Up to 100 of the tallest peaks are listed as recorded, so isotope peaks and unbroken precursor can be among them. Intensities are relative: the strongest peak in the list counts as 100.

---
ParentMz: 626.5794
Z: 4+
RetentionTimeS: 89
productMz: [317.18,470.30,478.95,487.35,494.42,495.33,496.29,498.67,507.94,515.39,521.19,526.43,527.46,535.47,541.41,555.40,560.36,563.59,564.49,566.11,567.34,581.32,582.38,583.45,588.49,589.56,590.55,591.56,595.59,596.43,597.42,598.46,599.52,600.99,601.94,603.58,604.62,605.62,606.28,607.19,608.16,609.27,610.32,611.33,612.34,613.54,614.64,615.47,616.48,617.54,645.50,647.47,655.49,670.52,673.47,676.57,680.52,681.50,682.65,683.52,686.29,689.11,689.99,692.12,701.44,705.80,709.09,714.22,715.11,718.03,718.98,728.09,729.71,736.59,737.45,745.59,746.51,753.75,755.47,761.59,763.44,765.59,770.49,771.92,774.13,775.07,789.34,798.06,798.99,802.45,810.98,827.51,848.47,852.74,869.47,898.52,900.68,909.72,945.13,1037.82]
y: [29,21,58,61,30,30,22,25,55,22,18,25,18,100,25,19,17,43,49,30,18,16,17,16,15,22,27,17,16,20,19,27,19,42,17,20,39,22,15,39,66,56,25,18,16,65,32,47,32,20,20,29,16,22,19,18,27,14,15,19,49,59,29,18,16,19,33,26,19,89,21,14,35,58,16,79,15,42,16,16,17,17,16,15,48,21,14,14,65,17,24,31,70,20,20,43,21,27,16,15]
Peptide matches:
#1 QPHGPYYLLGYSLGGTLAQGIAAR (99%)
Error: -5.4 ppm
Backbone bonds with an ion: 12 of 23
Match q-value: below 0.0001
Assigned peaks: 317.18 [y3] | 487.35 [y5] | 615.47 [y6] | 686.29 [y7] | 564.49 [y12(2+)] | 608.16 [y13(2+)] | 718.03 [y15(2+)] | 478.95 [b8(2+)] | 535.47 [b9(2+)] | 645.50 [b11(2+)] | 745.59 [b13(2+)] | 774.13 [b14(2+)] | 802.45 [b15(2+)] | 909.72 [b17(2+)] | 945.13 [b18(2+)] | 1037.82 [b20(2+)] | 689.11 [b12(2+) or y14(2+)] | 900.68 [y9 or b17-H2O(2+)]

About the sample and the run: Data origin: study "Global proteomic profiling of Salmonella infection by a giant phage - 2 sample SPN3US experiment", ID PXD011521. The study profiles the proteome of Salmonella enterica serovar Typhimurium cells infected with the giant phage SPN3US. It compares them with an uninfected culture at 20 minutes post infection. Each sample's gel lane was cut into six slices that were analysed separately. Digestion: trypsin. The mass spectrometer used for acquisition was LTQ Orbitrap Velos. MS2 resolution: low (0.5 m/z tolerance).